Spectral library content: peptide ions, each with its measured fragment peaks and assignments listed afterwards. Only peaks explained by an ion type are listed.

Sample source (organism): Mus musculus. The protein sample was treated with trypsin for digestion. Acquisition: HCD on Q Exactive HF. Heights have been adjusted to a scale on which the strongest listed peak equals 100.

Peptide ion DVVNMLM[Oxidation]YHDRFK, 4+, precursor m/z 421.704
104.053	10	imm(M)
110.072	8	imm(H)
120.081	7	imm(F)
129.102	16	y1-H2O
130.086	8	y1-NH3
136.076	8	imm(Y)
147.113	19	y1
187.108	100	a2
189.106	34	y4+++
197.093	4	b2-H2O
215.103	21	b2
294.181	3	y2
314.170	3	b3
351.688	7	y5++
359.176	5	internal-NML
428.216	4	b4
433.218	6	y6++
450.283	7	y3
474.738	12	y7-CH4SO++
506.737	14	y7++
563.279	13	y8++
565.311	8	y4
596.800	8	y9-CH4SO++
628.795	7	y9++
653.821	9	y10-CH4SO++
677.305	6	y10-NH3++
685.821	10	y10++
702.369	13	y5
865.432	12	y6
948.469	8	y7-CH4SO
1012.465	3	y7
Conf.: 99%

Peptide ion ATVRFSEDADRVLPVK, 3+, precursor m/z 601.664
102.055	5	imm(E)
120.081	6	imm(F)
129.102	46	y1-H2O
130.086	54	y1-NH3
145.097	3	a2
147.113	75	y1
169.133	7	internal-PV-CO
173.092	4	b2
173.128	10	internal-TV-CO
183.112	5	internal-TV-H2O
189.087	23	internal-SE-CO
197.128	5	internal-PV
201.123	16	internal-TV
217.082	20	internal-SE
244.165	6	a3
343.234	15	y3
356.248	7	y6++
449.280	16	y8++
595.665	5	prec-H2O+++
595.992	4	prec-NH3+++
616.291	3	b11-NH3++
624.801	21	b11++
674.336	42	b12++
721.877	3	b13-H2O++
730.878	100	b13++
757.408	3	y13-H2O++
757.904	5	y13-NH3++
779.407	18	b14++
791.407	5	b7
820.424	3	b15-NH3++
828.937	56	b15++
906.428	21	b8
1092.491	6	b10
Conf.: 99%

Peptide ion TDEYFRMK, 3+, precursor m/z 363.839
102.055	22	imm(E)
104.053	17	imm(M)
112.087	9	imm(R-NH3)
120.081	100	imm(F)
129.102	57	y1-H2O
130.087	39	y1-NH3
136.076	65	imm(Y)
147.113	61	y1
189.087	13	a2
199.071	18	b2-H2O
217.082	54	b2
278.152	8	y2
291.164	7	y4++
372.696	24	y5++
417.225	8	y3-NH3
428.213	37	y6-H2O++
434.256	19	y3
437.217	5	y6++
467.238	8	internal-YFR
494.729	10	y7++
564.298	11	y4-NH3
581.323	61	y4
744.387	53	y5
Conf.: 99%

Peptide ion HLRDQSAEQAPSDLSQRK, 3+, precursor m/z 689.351
110.072	11	imm(H)
129.103	12	y1-H2O
141.102	11	internal-AP-CO
169.098	10	internal-AP
185.093	10	internal-PS
251.150	9	b2
404.706	18	b7++
465.753	71	y8++
469.226	35	b8++
518.302	13	y4
533.259	97	b9++
560.272	9	b10-NH3++
568.774	49	b10++
631.384	22	y5
746.419	16	y6
833.453	19	y7
930.497	100	y8
937.450	22	b8
1001.531	13	y9
1108.545	14	a10
1136.539	31	b10
Conf.: 99%